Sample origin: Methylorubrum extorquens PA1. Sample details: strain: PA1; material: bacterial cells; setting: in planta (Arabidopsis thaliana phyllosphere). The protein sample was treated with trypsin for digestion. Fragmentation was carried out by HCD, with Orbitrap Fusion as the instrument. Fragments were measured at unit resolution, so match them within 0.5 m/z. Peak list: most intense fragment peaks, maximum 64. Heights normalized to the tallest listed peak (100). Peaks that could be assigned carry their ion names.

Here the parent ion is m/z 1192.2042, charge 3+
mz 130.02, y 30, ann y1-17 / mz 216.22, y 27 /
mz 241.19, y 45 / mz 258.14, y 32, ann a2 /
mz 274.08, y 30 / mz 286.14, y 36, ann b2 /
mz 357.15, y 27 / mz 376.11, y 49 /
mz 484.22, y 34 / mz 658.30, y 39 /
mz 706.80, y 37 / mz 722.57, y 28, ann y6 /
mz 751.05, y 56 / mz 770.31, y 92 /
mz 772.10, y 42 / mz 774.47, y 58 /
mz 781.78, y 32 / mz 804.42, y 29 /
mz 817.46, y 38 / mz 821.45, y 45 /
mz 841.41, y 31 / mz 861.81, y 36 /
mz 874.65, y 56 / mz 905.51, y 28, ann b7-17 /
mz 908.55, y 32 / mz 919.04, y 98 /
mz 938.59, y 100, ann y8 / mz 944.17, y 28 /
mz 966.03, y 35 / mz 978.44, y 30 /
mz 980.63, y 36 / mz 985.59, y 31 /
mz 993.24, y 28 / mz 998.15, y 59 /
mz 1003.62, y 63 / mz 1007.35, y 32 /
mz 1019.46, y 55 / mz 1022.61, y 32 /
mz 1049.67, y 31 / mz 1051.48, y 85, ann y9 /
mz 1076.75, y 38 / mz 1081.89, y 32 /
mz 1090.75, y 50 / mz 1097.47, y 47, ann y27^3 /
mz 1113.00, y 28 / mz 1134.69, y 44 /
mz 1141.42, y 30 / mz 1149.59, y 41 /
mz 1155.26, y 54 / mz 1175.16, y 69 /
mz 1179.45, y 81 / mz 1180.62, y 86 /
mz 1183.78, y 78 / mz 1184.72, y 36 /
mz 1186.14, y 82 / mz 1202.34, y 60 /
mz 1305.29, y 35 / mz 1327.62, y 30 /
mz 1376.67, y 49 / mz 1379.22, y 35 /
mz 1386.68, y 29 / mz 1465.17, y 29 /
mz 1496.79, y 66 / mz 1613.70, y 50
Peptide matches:
1) WVYQM(+15.99)TPHDEWDFDGINEMILTDQKFDGK, 55%